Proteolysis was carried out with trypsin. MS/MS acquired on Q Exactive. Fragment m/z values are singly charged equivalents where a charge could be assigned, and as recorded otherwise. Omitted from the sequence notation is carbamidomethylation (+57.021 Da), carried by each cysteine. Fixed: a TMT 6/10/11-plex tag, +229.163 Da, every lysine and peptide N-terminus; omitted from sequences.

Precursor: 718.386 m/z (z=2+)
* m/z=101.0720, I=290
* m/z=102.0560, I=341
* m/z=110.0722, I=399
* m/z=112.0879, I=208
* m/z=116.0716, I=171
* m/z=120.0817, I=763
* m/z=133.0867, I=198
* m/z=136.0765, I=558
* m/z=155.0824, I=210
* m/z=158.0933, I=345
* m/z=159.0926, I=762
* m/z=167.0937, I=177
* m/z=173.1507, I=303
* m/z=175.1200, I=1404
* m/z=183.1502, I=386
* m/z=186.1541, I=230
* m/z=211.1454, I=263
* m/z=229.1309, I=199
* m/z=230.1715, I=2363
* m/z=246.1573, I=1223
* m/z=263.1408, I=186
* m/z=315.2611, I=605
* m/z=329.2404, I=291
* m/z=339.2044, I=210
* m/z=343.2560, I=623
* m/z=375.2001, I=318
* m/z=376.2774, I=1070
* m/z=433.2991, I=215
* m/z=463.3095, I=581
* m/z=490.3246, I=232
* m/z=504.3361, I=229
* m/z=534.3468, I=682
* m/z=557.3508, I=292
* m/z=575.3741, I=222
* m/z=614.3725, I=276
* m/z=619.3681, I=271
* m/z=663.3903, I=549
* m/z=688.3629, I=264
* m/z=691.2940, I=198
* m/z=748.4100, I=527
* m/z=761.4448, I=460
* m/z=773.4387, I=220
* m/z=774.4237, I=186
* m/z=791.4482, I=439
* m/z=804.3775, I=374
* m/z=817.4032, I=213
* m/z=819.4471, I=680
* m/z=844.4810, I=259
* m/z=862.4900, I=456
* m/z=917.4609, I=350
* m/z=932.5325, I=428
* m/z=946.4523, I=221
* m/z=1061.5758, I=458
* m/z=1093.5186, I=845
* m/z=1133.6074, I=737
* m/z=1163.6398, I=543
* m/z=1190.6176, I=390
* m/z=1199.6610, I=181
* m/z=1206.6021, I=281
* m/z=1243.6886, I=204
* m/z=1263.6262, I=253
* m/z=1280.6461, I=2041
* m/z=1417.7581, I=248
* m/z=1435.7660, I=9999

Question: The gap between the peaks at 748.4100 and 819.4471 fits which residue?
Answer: With a residue mass of 71.0371, alanine (A) matches the gap of 71.0371.

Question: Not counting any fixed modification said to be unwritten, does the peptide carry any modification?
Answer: No modification to report.

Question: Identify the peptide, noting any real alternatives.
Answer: IFEEALEEAR (firm)

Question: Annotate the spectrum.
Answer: y1 = 175.1200, y2 = 246.1573, y3 = 375.2001, y6 = 688.3629, y7 = 817.4032, y8 = 946.4523, y9 = 1093.5186, b1 = 343.2560, b2 = 490.3246, b3 = 619.3681, b4 = 748.4100, b5 = 819.4471, b6 = 932.5325, b7 = 1061.5758, b8 = 1190.6176, y1-17 = 158.0933, y2-17 = 229.1309, a1 = 315.2611, a5 = 791.4482, parent = 1435.7660, Imm-E = 102.0560, Imm-R-17 = 112.0879, Imm-F = 120.0817, whole tag = 230.1715

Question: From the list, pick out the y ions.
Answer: y1, y2, y3, y6, y7, y8 and y9.

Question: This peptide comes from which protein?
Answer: NADH-quinone oxidoreductase subunit F (nuoF, Q0KCS5), residues 140 to 149.

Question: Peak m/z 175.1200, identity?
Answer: The ion at m/z 175.1200 is y1, corresponding to the last residue (R), charge 1+.

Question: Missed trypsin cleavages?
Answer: Missed cleavages: none.